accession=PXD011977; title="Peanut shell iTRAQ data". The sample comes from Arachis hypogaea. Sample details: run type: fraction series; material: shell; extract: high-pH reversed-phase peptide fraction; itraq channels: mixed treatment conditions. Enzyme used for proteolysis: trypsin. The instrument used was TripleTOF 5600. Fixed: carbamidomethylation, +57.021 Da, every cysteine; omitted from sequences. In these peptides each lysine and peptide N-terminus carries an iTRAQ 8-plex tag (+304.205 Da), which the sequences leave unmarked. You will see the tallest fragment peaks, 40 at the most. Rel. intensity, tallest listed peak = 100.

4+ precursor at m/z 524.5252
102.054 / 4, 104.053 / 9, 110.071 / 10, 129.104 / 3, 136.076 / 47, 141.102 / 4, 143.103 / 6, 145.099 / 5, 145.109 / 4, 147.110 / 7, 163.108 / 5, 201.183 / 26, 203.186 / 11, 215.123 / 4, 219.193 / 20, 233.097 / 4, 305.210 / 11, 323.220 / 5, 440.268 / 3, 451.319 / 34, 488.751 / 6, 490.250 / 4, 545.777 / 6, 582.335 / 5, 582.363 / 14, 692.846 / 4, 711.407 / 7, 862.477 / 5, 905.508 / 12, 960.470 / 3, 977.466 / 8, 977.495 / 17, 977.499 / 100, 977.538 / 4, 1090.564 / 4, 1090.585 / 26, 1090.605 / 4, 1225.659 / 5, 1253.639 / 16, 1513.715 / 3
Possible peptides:
1. TREGNDLYMEMK | 99%
Mods: only the fixed ones; Precursor error: +0.8 ppm; Matched intensity: 40%; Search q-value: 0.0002; Precursor neutral mass: 2094.072 Da
Labelled peaks:
ion	m/z
Imm-E	102.054
Imm-M	104.053
Imm-Y	136.076
y1+	451.319
y2+	582.363
b9++	692.846
y3+	711.407
b5+	862.477
b6-NH3+	960.470
b6+	977.495
b7+	1090.585
b8+	1253.639
b10+	1513.715